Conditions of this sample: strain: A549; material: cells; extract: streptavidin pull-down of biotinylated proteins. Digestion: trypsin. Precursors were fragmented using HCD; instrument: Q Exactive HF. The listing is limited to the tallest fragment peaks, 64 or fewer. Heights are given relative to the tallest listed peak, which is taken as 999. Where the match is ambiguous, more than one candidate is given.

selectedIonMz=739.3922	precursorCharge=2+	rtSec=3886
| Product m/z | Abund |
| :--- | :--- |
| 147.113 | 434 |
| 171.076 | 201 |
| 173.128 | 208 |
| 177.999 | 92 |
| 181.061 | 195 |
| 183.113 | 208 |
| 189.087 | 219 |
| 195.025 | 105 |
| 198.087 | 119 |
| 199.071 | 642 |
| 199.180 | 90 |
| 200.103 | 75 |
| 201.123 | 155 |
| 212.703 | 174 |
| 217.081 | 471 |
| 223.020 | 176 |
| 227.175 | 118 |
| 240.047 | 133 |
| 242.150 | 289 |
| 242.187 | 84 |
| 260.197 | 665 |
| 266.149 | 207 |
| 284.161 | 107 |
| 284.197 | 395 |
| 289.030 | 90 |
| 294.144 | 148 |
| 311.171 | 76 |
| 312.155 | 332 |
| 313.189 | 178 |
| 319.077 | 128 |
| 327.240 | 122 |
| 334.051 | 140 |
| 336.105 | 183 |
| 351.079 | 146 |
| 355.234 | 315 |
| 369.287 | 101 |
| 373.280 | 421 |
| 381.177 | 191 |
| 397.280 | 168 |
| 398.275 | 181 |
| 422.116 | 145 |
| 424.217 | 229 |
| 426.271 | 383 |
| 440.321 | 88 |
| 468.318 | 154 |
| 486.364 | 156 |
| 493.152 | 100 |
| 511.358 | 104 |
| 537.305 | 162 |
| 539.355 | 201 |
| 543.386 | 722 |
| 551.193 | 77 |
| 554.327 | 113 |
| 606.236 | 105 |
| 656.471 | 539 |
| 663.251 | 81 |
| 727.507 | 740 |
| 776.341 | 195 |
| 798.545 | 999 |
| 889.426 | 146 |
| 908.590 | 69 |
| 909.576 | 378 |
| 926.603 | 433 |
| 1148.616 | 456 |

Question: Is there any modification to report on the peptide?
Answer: Yes, the peptide is modified: cysteinylation on C4.

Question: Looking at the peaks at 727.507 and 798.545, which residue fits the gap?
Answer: A gap of 71.038 fits alanine (A), residue mass 71.037.

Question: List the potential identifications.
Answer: ESLC[Cysteinyl]QAALGLILK [high]

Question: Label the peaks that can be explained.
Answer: y1+ (147.113), int(SL-CO) (173.128), int(SL-H2O) (183.113), a2+ (189.087), b2-H2O+ (199.071), int(LI-CO) (199.180), int(QA) (200.103), int(SL) (201.123), b2+ (217.081), int(LI) (227.175), int(ALG) (242.150), y2-H2O+ (242.187), y2+ (260.197), int(LGL) (284.197), b3-H2O+ (312.155), int(AALG) (313.189), int(LC[Cysteinyl]) (336.105), int(C[Cysteinyl]Q) (351.079), int(ALGL) (355.234), y3+ (373.280), int(LGLI) (397.280), int(C[Cysteinyl]QA) (422.116), y4+ (486.364), int(C[Cysteinyl]QAA) (493.152), y5+ (543.386), int(SLC[Cysteinyl]Q) (551.193), y6+ (656.471), y7+ (727.507), y8+ (798.545), y9-NH3+ (909.576), y9+ (926.603), y10+ (1148.616)

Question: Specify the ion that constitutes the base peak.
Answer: m/z 798.545, ion y8+, the last 8 residues (AALGLILK), charge 1+.

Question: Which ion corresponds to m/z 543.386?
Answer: The annotation at m/z 543.386 is y5+, which stands for the last 5 residues (GLILK), charge 1+.

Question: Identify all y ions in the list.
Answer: y1, y2, y3, y4, y5, y6, y7, y8, y9 and y10.